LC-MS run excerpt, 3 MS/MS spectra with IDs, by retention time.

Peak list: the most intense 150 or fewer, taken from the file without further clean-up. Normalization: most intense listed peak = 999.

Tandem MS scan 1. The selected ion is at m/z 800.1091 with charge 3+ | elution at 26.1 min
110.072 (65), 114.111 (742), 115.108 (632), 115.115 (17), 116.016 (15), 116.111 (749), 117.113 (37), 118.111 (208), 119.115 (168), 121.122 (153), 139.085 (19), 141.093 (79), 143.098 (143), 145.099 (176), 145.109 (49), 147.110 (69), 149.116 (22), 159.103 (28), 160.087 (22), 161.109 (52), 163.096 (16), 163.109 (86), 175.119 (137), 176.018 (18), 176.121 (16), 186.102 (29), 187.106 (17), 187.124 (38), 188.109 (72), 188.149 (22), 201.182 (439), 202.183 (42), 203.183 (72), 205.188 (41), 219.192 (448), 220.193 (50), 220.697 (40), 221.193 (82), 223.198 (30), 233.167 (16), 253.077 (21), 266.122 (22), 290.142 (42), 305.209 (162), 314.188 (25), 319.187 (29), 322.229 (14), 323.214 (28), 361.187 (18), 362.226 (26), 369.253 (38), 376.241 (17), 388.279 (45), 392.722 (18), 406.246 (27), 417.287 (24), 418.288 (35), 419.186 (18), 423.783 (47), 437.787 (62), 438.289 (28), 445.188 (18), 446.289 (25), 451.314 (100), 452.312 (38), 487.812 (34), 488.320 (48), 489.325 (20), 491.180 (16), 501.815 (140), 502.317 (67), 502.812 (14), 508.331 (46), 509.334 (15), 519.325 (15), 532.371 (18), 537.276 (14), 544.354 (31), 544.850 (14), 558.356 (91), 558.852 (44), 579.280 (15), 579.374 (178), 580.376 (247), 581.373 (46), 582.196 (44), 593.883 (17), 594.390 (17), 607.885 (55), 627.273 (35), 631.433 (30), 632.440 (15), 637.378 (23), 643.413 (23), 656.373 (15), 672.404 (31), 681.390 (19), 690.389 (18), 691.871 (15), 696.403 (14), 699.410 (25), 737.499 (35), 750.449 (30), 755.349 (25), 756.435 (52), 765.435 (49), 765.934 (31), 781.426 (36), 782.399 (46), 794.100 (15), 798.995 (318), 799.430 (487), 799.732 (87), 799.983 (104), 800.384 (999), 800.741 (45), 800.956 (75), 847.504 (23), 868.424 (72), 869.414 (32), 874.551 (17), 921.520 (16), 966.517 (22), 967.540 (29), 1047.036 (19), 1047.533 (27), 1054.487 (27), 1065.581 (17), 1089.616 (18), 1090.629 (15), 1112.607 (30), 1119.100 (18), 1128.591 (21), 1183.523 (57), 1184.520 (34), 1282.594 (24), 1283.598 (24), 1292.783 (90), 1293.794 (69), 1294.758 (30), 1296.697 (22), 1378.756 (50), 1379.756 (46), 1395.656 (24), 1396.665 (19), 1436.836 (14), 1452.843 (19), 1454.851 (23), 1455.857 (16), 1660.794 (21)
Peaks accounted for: 175.119 y1 +R, 290.142 y2 +D, 419.186 y3 +E, 627.273 y5 +AH, 755.349 y6 +Q, 868.424 y7 +I, 1054.487 y9 +AD, 1183.523 y10 +E, 1282.594 y11 +V, 1395.656 y12 +L, 1660.794 y14 +HQ, 737.499 b1 +(+304.21)-K(+304.21), 369.253 b1++, 874.551 b2 +H, 437.787 b2++, 501.815 b3++ +Q, 558.356 b4++ +L, 607.885 b5++ +V, 672.404 b6++ +E, 765.435 b8++ +AD, 921.520 b11++ +IQA, 699.410 b7-NH3++, 756.435 b8-H2O++, 794.100 precursor-NH3+++, 110.072 immonium H, 305.209 whole tag, 114.111 tag reporter, 115.108 tag reporter, 115.115 tag reporter, 116.111 tag reporter, 117.113 tag reporter, 118.111 tag reporter, 119.115 tag reporter, 121.122 tag reporter, 176.121 y1 isotope, 438.289 b2++ isotope, 502.317 b3++ isotope, 765.934 b8++ isotope, 1184.520 y10 isotope, 1283.598 y11 isotope, 1396.665 y12 isotope
Proposed sequence: (+304.21)-K(+304.21)HQLVEADIQAHEDR picked at isotope +1, probability 99%
Calculated monoisotopic mass: 2396.3022 Da; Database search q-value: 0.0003; Protein: Spectrin alpha chain (C7M84_018870, A0A3R7LUE4); Residues the ladder does not order: A7-D8

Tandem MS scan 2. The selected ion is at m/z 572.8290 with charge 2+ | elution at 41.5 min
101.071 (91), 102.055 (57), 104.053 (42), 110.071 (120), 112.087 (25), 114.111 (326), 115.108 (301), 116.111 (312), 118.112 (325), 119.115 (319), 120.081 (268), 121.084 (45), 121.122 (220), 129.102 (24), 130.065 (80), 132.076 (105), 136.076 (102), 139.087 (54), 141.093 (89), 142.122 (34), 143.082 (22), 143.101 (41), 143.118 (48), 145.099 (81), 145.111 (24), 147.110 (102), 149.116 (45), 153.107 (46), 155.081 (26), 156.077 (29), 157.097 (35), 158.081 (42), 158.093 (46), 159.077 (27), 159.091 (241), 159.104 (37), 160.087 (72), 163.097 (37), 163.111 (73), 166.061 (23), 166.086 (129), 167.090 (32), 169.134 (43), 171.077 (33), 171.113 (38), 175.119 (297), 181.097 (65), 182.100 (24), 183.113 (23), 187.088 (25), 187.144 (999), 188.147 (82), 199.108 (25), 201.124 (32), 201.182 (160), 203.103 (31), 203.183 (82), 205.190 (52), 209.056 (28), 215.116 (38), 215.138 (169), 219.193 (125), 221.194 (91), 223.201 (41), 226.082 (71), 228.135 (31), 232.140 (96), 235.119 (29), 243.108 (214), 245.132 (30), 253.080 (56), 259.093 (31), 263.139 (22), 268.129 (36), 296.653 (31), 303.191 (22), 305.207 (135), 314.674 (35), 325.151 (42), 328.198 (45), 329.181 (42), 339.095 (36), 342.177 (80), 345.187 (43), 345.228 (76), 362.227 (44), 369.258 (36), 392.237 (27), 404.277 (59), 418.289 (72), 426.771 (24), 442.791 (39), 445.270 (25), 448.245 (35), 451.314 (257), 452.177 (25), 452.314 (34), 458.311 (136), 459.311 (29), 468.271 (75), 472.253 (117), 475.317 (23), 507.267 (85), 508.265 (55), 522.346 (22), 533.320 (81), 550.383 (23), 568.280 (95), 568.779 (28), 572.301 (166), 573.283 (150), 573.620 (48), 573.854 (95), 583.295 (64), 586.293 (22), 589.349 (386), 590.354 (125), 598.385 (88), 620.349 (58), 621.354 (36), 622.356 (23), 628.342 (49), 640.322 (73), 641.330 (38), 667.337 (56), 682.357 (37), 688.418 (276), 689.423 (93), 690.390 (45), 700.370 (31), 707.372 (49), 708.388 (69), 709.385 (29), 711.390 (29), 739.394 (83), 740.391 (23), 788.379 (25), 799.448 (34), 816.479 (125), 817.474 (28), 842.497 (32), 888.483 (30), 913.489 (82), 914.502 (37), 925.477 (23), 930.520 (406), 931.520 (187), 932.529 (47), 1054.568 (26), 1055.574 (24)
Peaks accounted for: 175.119 y1 +R, 232.140 y2 +G, 345.228 y3 +L, 458.311 y4 +L, 589.349 y5 +M, 688.418 y6 +V, 816.479 y7 +Q, 930.520 y8 +N, 215.138 b2 +TI, 329.181 b3 +N, 158.093 y1-NH3, 215.116 y2-NH3, 328.198 y3-NH3, 799.448 y7-NH3, 913.489 y8-NH3, 187.144 a2, 342.177 internal-NQV, 101.071 immonium Q, 104.053 immonium M, 112.087 immonium R-NH3, 114.111 tag reporter, 115.108 tag reporter, 116.111 tag reporter, 118.112 tag reporter, 119.115 tag reporter, 121.122 tag reporter, 188.147 a2 isotope, 459.311 y4 isotope, 590.354 y5 isotope, 689.423 y6 isotope, 931.520 y8 isotope, 932.529 y8 2nd isotope
Proposed sequence: TINQVMLLGR, probability 99%
Calculated monoisotopic mass: 1143.6434 Da; Precursor error: +0.0 ppm; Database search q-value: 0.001; Protein: Putative single-stranded DNA-binding protein, mitochondrial (C7M84_012726, A0A3R7LZV7); Residues the ladder does not order: T1-I2

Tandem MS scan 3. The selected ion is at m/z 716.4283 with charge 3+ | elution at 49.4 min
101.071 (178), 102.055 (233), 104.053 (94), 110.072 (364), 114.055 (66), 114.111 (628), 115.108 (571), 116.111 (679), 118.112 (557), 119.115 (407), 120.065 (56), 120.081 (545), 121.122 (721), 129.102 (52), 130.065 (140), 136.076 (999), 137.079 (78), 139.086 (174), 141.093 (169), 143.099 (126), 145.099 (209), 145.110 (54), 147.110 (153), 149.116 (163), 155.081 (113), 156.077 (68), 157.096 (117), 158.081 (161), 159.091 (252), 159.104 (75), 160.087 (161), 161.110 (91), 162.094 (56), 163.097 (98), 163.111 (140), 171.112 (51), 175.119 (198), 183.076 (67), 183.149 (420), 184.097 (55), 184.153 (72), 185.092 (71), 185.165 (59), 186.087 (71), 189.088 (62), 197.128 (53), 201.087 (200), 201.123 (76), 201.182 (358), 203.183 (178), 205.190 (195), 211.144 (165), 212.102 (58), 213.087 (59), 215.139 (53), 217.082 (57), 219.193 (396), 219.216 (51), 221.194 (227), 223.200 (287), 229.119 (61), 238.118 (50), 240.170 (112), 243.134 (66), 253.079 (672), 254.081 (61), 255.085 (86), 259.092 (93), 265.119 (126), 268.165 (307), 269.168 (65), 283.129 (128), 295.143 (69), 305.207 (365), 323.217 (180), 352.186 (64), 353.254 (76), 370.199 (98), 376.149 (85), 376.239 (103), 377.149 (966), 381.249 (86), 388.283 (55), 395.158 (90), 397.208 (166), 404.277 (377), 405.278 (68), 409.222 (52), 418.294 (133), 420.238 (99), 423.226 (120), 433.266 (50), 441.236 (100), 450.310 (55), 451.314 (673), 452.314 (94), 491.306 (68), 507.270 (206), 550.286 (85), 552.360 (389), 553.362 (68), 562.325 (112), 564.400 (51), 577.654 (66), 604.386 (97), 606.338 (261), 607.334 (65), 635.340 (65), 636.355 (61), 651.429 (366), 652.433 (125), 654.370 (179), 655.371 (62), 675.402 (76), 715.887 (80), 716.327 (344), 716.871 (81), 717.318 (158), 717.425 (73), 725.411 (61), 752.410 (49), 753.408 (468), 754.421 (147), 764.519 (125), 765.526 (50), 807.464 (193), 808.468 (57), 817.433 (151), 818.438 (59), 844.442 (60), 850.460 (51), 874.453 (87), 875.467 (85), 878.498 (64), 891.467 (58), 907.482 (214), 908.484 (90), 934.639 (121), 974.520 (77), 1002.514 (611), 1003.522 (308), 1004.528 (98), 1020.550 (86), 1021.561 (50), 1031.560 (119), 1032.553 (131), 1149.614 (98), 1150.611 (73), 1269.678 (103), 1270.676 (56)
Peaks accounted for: 451.314 y1 +K(+304.21), 552.360 y2 +T, 651.429 y3 +V, 764.519 y4 +I, 404.277 b1 +(+304.21)-V, 491.306 b2 +S, 654.370 b3 +Y, 817.433 b4 +Y, 874.453 b5 +G, 1002.514 b6 +Q, 1269.678 b9 +PIG, 636.355 b3-H2O, 974.520 a6, 268.165 internal-PIG, 381.249 internal-PIGL, 101.071 immonium Q, 136.076 immonium Y, 114.111 tag reporter, 115.108 tag reporter, 116.111 tag reporter, 118.112 tag reporter, 119.115 tag reporter, 121.122 tag reporter, 137.079 immonium Y isotope, 269.168 internal-PIG isotope, 405.278 b1 isotope, 452.314 y1 isotope, 553.362 y2 isotope, 652.433 y3 isotope, 655.371 b3 isotope, 765.526 y4 isotope, 818.438 b4 isotope, 1003.522 b6 isotope, 1004.528 b6 2nd isotope, 1270.676 b9 isotope
Proposed sequence: (+304.21)-VSYYGQPIGLIVTK(+304.21) picked at isotope +1, probability 99%
Calculated monoisotopic mass: 2145.2659 Da; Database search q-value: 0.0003; Protein: Putative xanthine dehydrogenase-like (C7M84_017828, A0A3R7LTW6); Residues the ladder does not order: P7-G9

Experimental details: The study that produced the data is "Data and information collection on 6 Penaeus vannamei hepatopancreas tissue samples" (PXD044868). Source species: Penaeus vannamei. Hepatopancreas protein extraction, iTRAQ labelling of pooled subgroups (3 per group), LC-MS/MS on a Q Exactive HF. Recorded for this sample: material: hepatopancreas; treatment: white spot syndrome virus infection; time: 12 h post infection. Enzyme: trypsin. Data were collected on Q Exactive HF.